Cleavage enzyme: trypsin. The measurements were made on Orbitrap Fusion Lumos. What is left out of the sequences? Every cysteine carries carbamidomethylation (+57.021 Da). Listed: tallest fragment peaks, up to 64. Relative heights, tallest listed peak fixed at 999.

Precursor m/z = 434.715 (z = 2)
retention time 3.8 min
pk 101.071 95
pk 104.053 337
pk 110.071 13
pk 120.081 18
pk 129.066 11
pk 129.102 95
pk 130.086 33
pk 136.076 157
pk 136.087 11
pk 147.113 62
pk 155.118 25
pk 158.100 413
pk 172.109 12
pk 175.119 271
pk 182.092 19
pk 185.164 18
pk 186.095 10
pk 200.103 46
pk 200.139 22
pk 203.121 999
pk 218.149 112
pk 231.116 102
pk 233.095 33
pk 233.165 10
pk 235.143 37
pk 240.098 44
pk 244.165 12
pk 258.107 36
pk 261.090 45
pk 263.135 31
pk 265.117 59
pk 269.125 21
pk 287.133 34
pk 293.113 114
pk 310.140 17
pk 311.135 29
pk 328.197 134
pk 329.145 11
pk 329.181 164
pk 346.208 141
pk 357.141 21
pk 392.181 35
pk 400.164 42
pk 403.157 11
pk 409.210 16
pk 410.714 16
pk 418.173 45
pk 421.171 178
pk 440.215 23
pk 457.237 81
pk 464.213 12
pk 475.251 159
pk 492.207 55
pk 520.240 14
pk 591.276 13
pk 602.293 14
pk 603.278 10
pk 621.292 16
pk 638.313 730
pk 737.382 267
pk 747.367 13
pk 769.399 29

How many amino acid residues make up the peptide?
Peptide length = 7 residues.

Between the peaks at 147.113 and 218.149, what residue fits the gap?
Taking the difference yields 71.036, in agreement with alanine (A), residue mass 71.037.

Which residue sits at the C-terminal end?
Residue: lysine (K).

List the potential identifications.
MVYEQAK (99%)

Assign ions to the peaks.
101.07 imm Q
104.05 imm M
129.10 y1-H2O
130.09 y1-NH3
136.08 imm Y
147.11 y1
172.11 int QA-CO
200.10 int QA
200.14 y2-H2O
203.12 a2
218.15 y2
231.12 b2
240.10 int EQ-H2O
258.11 int EQ
265.12 int YE-CO
293.11 int YE
311.14 int EQA-H2O
328.20 y3-H2O
329.15 int EQA
329.18 y3-NH3
346.21 y3
392.18 int VYE
421.17 int YEQ
457.24 y4-H2O
475.25 y4
492.21 int YEQA
520.24 int VYEQ
621.29 y5-NH3
638.31 y5
737.38 y6

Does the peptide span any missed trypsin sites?
No site was missed.

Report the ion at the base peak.
m/z 203.121 is labelled a2, which refers to the first 2 residues (MV), charge 1+, minus CO.